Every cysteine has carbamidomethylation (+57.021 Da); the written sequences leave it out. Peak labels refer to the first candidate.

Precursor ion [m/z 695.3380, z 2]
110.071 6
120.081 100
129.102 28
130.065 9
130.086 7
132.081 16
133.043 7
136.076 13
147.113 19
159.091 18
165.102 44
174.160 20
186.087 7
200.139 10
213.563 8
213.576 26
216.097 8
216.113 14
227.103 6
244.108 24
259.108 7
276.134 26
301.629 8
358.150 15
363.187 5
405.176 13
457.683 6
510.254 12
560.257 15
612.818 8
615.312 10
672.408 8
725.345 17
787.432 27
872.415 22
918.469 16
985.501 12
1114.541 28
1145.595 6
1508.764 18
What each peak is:
147.113 y_1 +K
363.187 y_3 +TD
510.254 y_4 +F
725.345 y_6 +SQ
872.415 y_7 +F
985.501 y_8 +L
1114.541 y_9 +E
276.134 b_2 +FQ
405.176 b_3 +E
129.102 y_1-H2O
130.086 y_1-NH3
259.108 b_2-NH3
120.081 F immonium
Top candidate: FQELFSQFTDK
Estimated probability: 99%
Bond coverage: 7 of 10
From protein: Apolipoprotein C-I (XELAEV_18040787mg, A0A974CAB9)
Protein positions: 80-90
Species: Xenopus laevis
Observed mass: 1388.661 Da
Termini: one end was not made by the enzyme
Residues whose order the peaks leave open: F1-Q2, S6-Q7, T9-D10

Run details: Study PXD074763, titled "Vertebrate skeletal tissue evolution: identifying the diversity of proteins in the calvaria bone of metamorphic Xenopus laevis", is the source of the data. Biological source: Xenopus laevis. The study characterises the protein composition of calvaria (frontoparietal) bone from metamorphic Xenopus laevis tadpoles, to compare variation between sister proteins produced by gene duplication. Bone matrix proteins were extracted sequentially with guanidine (E1) and then EDTA (E2) and analysed by shotgun proteomics. Stage NF60 calvaria cleaned with collagenase/trypsin and dried, chondroitinase-treated, then extracted sequentially with 4 M guanidine (E1) and 0.5 M EDTA (E2). SP3 cleanup and trypsin digestion, reversed-phase nanoLC on UltiMate 3000 with Q Exactive HF-X, HCD. Experimental condition: material: calvaria bone (frontoparietal); time: stage NF60 (metamorphic tadpole). The proteins were cleaved with trypsin. The instrument was Q Exactive HF-X. Peaks come from MaxQuant's processed lists, in which most multiply charged fragments are given as 1+.